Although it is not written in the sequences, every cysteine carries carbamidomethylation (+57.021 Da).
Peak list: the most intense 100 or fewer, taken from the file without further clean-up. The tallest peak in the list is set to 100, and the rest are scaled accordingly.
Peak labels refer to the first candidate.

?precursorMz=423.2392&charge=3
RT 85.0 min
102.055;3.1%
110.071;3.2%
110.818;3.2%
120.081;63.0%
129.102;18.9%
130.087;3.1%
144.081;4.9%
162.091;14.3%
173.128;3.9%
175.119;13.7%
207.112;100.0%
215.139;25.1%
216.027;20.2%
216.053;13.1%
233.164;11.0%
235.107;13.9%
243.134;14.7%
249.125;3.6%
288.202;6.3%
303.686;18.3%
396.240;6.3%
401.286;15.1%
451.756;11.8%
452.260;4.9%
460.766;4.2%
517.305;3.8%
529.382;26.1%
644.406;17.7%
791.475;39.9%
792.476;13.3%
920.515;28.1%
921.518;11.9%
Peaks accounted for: 175.119: y1 +R | 288.202: y2 +L | 401.286: y3 +L | 529.382: y4 +K | 644.406: y5 +D | 791.475: y6 +F | 396.240: y6++ | 920.515: y7 +E | 460.766: y7++ | 517.305: y8++ +I | 235.107: b2 +SF | 451.756: y7-H2O++ | 207.112: a2 | 215.139: IE-CO internal | 243.134: IE internal | 102.055: Imm-E | 120.081: Imm-F | 452.260: y7-H2O++ iso1 | 792.476: y6 iso1 | 921.518: y7 iso1
Call: SFIEFDKLLR 0.99
Mods: none; Calculated monoisotopic mass: 1266.6972 Da; Matched intensity: 78%; Measured neutral mass: 1266.696 Da; Order taken from the database: S1-F2

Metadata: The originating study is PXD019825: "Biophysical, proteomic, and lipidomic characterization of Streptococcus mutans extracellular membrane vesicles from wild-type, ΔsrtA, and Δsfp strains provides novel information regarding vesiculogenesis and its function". The analysed material came from Streptococcus mutans serotype C. Conditions of this sample: material: cytoplasmic membrane; medium: Terleckyj defined medium; genotype: wild type. The digestion used trypsin. Note that the instrument was Q Exactive HF.